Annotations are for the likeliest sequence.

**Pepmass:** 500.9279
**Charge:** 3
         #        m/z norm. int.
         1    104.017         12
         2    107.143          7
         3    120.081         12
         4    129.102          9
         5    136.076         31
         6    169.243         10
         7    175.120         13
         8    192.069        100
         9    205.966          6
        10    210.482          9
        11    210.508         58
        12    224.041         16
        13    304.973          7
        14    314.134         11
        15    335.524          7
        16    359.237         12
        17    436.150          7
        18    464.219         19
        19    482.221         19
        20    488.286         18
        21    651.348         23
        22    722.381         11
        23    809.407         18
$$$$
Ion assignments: 136.076 -> imm. Y | 175.120 -> y(1) | 314.134 -> int PDT | 359.237 -> y(3) | 464.219 -> b(5)-H2O | 482.221 -> b(5) | 488.286 -> y(4) | 651.348 -> y(5) | 722.381 -> y(6) | 809.407 -> y(7)
Sequence: PAPDTPLSAYELAR
Match confidence: 99%
Formula: C67H105N17O22
Error: -0.1 ppm
Backbone bonds with an ion: 7 of 13
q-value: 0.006
Taxon: Bacillus subtilis
Residues whose order the peaks leave open: P1-T5, P6-L7, L12-A13

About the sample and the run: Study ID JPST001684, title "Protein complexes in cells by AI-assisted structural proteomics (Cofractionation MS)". This one is from Bacillus subtilis subsp. subtilis str. 168. Sample details: strain: 168. The proteins underwent trypsin digestion. Instrument used: Q Exactive.